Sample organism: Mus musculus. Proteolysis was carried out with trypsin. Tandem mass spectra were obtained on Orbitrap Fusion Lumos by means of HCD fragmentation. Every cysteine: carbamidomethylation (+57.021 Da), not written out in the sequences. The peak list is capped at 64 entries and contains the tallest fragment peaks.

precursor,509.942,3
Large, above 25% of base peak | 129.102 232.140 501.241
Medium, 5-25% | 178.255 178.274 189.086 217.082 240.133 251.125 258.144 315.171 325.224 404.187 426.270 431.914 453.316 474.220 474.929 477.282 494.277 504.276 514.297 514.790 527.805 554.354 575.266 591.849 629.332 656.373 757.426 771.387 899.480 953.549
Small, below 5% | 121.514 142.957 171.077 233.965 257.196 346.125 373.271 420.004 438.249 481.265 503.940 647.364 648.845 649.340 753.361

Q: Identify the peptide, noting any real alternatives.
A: SEEKTPVKKPGDGR
Est. probability: 99%

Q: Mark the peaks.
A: 232.140 (y2+ +GR); 404.187 (y4+ +GD); 501.241 (y5+ +P); 251.125 (y5++); 629.332 (y6+ +K); 315.171 (y6++); 757.426 (y7+ +K); 953.549 (y9+ +PV); 477.282 (y9++); 527.805 (y10++ +T); 591.849 (y11++ +K); 656.373 (y12++ +E); 217.082 (b2+ +SE); 346.125 (b3+ +E); 474.220 (b4+ +K); 575.266 (b5+ +T); 771.387 (b7+ +PV); 899.480 (b8+ +K); 514.297 (b9++ +K); 648.845 (b12++ +PGD); 647.364 (y12-H2O++); 189.086 (a2+); 503.940 (precursor-H2O+++); 240.133 (internal-EK-H2O); 257.196 (internal-KK); 258.144 (internal-EK); 325.224 (internal-PVK); 426.270 (internal-KTPV); 453.316 (internal-PVKK); 504.276 (precursor-H2O+++ isotope)

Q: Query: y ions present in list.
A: y2, y4, y5, y6, y7, y9, y10, y11 and y12.

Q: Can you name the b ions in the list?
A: b2, b3, b4, b5, b7, b8, b9 and b12.

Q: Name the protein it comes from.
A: Double-stranded RNA-binding protein Staufen homolog 1 (Stau1, Q9Z108), residues 278 to 291.

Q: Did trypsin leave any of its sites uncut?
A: 2; cleavage was missed after K4 and K8.